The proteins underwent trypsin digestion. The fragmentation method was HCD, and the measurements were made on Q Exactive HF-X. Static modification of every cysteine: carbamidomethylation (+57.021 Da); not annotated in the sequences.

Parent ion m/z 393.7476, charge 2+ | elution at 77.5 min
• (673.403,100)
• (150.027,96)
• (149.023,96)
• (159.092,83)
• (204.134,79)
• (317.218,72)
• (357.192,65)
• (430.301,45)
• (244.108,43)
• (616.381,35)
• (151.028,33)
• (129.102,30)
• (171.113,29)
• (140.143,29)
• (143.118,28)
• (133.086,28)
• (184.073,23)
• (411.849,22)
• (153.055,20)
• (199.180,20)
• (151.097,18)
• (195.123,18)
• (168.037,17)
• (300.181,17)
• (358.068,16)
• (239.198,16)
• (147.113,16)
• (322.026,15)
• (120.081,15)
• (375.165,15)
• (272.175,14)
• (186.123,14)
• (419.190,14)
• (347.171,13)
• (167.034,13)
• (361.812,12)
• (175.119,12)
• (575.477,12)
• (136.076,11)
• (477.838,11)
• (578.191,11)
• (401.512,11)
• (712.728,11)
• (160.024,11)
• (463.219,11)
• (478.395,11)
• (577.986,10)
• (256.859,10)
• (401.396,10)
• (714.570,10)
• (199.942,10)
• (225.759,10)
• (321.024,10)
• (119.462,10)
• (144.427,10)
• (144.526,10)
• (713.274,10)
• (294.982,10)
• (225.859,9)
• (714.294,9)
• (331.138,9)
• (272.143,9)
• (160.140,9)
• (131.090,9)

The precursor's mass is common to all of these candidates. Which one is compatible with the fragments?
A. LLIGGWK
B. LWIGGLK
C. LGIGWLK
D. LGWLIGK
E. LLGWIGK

Pick D, LGWLIGK. Looking at matched b and y ions, we get 2 for A, 3 for B, 4 for C, 8 for D and 4 for E.

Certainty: high, 99%
Ion assignments: 147.113 [y1], 204.134 [y2], 317.218 [y3], 430.301 [y4], 616.381 [y5], 673.403 [y6], 171.113 [b2], 357.192 [b3], 129.102 [y1-H2O], 186.123 [y2-H2O], 300.181 [y5-NH3^2], 143.118 [a2], 159.092 [imm. W]